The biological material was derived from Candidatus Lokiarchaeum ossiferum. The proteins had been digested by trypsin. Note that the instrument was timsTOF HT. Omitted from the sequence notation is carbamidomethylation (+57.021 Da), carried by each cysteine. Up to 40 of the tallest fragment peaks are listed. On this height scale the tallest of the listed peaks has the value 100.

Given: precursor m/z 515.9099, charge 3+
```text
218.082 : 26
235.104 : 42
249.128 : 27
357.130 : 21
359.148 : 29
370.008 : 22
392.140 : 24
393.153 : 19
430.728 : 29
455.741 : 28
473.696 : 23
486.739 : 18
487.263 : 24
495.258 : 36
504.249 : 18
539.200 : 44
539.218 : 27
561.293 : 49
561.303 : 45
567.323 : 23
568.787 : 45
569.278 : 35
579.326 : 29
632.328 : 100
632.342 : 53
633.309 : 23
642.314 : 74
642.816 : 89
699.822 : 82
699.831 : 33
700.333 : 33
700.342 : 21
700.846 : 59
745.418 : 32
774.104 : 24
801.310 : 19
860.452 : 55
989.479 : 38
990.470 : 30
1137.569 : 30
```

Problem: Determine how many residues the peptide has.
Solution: The peptide has 12 residues.

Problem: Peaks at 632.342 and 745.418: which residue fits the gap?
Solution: Observed 113.076, residue mass 113.084, matched to leucine or isoleucine (L/I).

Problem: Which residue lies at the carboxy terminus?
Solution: K (lysine).

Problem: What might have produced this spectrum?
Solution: FDFFEDLAEERK
How sure: near certain, 99%
Other candidates: nothing close

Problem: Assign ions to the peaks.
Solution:
| m/z | ion |
|---|---|
| 561.30 | y4 |
| 632.34 | y5 |
| 745.42 | y6 |
| 860.45 | y7 |
| 430.73 | y7²⁺ |
| 989.48 | y8 |
| 495.26 | y8²⁺ |
| 568.79 | y9²⁺ |
| 642.31 | y10²⁺ |
| 699.83 | y11²⁺ |
| 801.31 | b6 |
| 486.74 | y8-NH3²⁺ |
| 633.31 | y10-H2O²⁺ |
| 235.10 | a2 |
| 539.22 | internal DFFE |
| 642.82 | y10²⁺+i |
| 700.33 | y11²⁺+i |

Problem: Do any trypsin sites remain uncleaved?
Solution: Yes, 1: after R11.

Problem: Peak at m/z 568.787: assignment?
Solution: m/z 568.787 corresponds to y9²⁺, i.e. the last 9 residues (FEDLAEERK), charge 2+.

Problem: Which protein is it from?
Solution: Uncharacterized protein (NEF87_002801, A0ABY6HV94), residues 159 to 170.